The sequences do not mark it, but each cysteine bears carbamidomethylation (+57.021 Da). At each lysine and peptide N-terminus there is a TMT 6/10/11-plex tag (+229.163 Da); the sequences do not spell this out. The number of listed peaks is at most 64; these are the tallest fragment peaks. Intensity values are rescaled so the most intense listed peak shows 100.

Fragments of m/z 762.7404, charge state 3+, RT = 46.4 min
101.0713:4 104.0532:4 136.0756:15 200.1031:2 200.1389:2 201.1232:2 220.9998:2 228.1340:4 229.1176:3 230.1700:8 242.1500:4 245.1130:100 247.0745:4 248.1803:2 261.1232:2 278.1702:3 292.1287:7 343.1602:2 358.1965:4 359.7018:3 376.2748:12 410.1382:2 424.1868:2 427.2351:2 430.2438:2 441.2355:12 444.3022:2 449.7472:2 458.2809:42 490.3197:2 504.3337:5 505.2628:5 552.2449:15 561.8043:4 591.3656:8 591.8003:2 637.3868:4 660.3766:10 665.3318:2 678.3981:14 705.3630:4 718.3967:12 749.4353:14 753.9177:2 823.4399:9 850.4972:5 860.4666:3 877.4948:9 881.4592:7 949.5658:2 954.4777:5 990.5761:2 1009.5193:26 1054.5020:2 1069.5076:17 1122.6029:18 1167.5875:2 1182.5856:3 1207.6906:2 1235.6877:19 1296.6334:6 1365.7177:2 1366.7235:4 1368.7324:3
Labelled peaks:
* 1069.5076 = b7
* 136.0756 = immonium Y
* 678.3981 = y4
* 749.4353 = y5
* 376.2748 = y1
* 660.3766 = b4
* 823.4399 = b5
* 877.4948 = y6
* 230.1700 = tag ion
* 591.3656 = y3
* 1296.6334 = b9
* 504.3337 = y2
* 954.4777 = b6
* 101.0713 = immonium Q
* 104.0532 = immonium M
* 1182.5856 = b8
* 860.4666 = y6-17
* 430.2438 = y6-18^2
* 343.1602 = DLN internal
* 410.1382 = DYM internal
* 990.5761 = y7
* 444.3022 = b2
Match: TLTDYMDLNIQASSQK (confidence 0.99)
Elemental formula: C93[13C]8H166N22[15N]2O33S; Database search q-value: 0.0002; Protein's organism: Oceanidesulfovibrio marinus; Observed mass: 2285.199 Da; Order taken from the database: T1-L2, T3-D4

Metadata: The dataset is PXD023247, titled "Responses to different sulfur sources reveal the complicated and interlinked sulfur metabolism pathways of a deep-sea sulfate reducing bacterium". organism=Oceanidesulfovibrio marinus. Experimental condition: run type: fraction series; strain: CS1; material: cells. Proteins were subjected to digestion with trypsin. The spectra come from Q Exactive Plus, and fragmentation was by HCD.